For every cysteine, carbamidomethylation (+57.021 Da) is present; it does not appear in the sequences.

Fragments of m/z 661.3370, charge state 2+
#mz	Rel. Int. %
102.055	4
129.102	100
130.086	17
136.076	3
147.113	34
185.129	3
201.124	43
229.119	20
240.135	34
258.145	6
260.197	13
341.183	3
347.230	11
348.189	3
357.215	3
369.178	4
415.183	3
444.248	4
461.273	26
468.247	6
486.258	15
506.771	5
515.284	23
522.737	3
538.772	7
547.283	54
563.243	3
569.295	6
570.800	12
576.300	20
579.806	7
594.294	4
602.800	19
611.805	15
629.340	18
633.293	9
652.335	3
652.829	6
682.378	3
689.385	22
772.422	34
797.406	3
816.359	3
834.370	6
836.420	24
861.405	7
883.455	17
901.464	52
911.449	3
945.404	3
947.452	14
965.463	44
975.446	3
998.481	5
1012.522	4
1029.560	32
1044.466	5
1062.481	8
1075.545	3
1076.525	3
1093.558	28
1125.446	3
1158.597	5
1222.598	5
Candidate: VEKEM[Oxidation]LDNSLK 99%
PTMs: oxidation on M5
Chemical formula: C55H96N14O21S
Monoisotopic mass: 1320.6595 Da
Measured neutral mass: 1320.659 Da
Order not fixed by the main ion series: none
Peak assignments:
y1-H2O 129.10
y9++ 547.28
y8-CH4SO 901.46
y8 965.46
a2 201.12
y1 147.11
internal EK-H2O 240.14
y7-CH4SO 772.42
y9-CH4SO 1029.56
y9 1093.56
y4 461.27
y7 836.42
y9-CH4SO++ 515.28
y6 689.39
b2 229.12
y5 576.30
y10-H2O++ 602.80
precursor-CH4SO++ 629.34
y1-NH3 130.09
y10++ 611.81
b4 486.26
y8-H2O 947.45
y2 260.20
y3 347.23
b5 633.29
b9 1062.48
b7 861.41
y10-CH4SO++ 579.81
y9-NH3++ 538.77
b4-H2O 468.25
b5-CH4SO 569.30
internal EK 258.15
precursor-NH3++ 652.83
y10-CH4SO 1158.60
y10 1222.60
b9-CH4SO 998.48
b9-H2O 1044.47
imm(E) 102.06
y4-NH3 444.25
y9-NH3 1076.53
b3 357.22
precursor-H2O++ 652.34
y9-H2O 1075.55
b8 975.45
b7-CH4SO 797.41
b8-CH4SO 911.45
b9-H2O++ 522.74
b6-CH4SO 682.38

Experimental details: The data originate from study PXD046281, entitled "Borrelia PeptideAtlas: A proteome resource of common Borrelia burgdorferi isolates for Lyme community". This sample is of Borreliella burgdorferi origin. Conditions of this sample: run type: fraction series; strain: B31-5A4; extract: total proteome, high pH reversed-phase fractionation; fraction: fraction 8.